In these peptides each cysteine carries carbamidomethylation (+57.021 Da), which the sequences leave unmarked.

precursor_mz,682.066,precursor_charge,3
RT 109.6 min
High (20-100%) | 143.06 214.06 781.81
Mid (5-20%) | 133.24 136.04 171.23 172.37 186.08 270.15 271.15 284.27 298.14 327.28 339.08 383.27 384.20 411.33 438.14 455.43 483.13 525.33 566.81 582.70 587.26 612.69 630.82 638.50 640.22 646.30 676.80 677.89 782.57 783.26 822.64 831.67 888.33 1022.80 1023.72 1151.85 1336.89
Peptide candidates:
* GLVNVPEAIETVLALIQHK: 0.99
PTMs: none
Intensity explained: 46%
Cleavages seen: 9 of 18
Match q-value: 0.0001
Observed mass: 2043.176 Da
Annotation: 284.27 -> y(2); 525.33 -> y(4); 638.50 -> y(5); 822.64 -> y(7); 1151.85 -> y(10); 781.81 -> y(14)++; 888.33 -> y(16)++; 171.23 -> b(2); 270.15 -> b(3); 384.20 -> b(4); 455.43 -> a(5); 143.06 -> y(2)++ or a(2)

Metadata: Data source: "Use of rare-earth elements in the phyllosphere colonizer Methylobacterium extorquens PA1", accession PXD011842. The sample under study is from Methylorubrum extorquens PA1. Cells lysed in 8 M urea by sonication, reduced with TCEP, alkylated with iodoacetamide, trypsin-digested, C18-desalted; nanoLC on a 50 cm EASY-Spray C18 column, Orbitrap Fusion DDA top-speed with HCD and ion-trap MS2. Experimental condition: strain: PA1; material: bacterial cells. Proteolysis was carried out with trypsin. Fragment spectra were generated by HCD and measured on Orbitrap Fusion. Fragment masses are of low resolution, good to about 0.5 m/z.